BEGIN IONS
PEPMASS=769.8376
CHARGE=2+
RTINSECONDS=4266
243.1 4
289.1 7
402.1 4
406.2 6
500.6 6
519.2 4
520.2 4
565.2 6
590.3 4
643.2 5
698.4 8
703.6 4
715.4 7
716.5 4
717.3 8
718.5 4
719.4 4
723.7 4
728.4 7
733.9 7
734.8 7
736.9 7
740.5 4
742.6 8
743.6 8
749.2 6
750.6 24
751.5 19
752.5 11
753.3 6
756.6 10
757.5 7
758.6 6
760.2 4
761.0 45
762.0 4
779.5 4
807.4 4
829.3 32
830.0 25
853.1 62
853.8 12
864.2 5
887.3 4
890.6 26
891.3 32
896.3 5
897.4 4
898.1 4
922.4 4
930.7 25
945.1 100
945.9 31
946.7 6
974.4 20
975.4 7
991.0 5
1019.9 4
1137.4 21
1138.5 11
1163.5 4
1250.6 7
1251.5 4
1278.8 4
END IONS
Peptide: C[Carbamidomethyl]GALYSMLDSMYK (strong)
Monoisotopic mass: 1537.6615 Da
Explained intensity: 21%
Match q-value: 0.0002
Neutral mass: 1537.661 Da
Order taken from the database: C1-A3, D9-K13
Identified fragments: y_5+ = 643.2; y_6+ = 756.6; y_7+ = 887.3; y_8+ = 974.4; y_9+ = 1137.4; y_10+ = 1250.6; b_3+ = 289.1; b_4+ = 402.1; b_5+ = 565.2; b_8+ = 896.3; parent-H2O++ = 761.0; y_8+ isotope = 975.4; y_9+ isotope = 1138.5; y_10+ isotope = 1251.5

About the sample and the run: Peptides were produced with trypsin as the protease. The spectra were recorded with CID fragmentation. The fragment scans are low resolution (about ±0.5 m/z).